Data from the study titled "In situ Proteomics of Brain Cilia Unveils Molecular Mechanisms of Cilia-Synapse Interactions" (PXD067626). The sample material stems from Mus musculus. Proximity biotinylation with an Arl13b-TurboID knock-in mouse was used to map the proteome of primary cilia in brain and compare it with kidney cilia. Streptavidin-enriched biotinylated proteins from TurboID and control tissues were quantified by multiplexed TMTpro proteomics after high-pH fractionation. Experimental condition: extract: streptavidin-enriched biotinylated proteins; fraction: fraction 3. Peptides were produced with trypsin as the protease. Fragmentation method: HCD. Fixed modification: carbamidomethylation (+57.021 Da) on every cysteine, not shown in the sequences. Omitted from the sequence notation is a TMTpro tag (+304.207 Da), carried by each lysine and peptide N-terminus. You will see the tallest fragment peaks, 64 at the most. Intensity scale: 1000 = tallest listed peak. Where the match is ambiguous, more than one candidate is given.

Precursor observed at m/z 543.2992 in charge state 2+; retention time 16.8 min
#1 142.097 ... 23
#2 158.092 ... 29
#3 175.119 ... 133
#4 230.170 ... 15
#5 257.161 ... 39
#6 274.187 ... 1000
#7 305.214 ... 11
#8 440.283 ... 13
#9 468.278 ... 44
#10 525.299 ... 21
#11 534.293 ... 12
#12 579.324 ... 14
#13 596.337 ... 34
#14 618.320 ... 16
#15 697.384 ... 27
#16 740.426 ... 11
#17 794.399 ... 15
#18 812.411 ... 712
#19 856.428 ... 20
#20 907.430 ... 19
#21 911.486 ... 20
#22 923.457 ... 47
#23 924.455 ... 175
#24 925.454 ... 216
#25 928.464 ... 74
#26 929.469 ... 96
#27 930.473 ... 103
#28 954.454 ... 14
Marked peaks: 175.119 -> y1 +R, 274.187 -> y2 +V, 618.320 -> y6, 468.278 -> b1 +Y, 525.299 -> b2 +G, 596.337 -> b3 +A, 697.384 -> b4 +T, 812.411 -> b5 +D, 911.486 -> b6 +V, 158.092 -> y1-NH3, 257.161 -> y2-NH3, 794.399 -> b5-H2O, 440.283 -> a1, 534.293 -> precursor-H2O^2, 305.214 -> tag ion
ID: YGATDVR
Est. probability: 99%
Alternatives: none close
PTMs: only the fixed ones | Elemental formula: C41[13C]7H77N11[15N]2O15 | Mass error: +0.1 ppm | Share of listed intensity explained: 72% | From protein: Kinesin-like protein KIF1A (Kif1a, P33173) | Protein positions: 1521-1527 | Neutral mass: 1084.584 Da | Residues whose order the peaks leave open: none